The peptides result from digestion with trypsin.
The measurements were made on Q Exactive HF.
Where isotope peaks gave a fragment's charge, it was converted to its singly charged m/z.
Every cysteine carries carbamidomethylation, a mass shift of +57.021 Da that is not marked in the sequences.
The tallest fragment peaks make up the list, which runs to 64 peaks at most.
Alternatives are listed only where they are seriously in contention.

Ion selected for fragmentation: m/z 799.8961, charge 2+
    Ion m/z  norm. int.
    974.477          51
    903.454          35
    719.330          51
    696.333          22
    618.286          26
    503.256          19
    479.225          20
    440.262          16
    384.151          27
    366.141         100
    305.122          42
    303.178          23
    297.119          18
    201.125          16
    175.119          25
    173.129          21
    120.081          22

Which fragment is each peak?
366.141,b4-H2O
719.330,y6
903.454,y8
384.151,b4
618.286,y5
175.119,y1
303.178,y2
696.333,b7
173.129,SL-CO internal
479.225,b5-H2O
503.256,y4
297.119,b3
201.125,SL internal

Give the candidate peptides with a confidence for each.
(pyro)-QNASLQAAITDAEQR (confidence 90%)

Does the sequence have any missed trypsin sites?
None.

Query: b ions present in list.
b3, b4 and b7.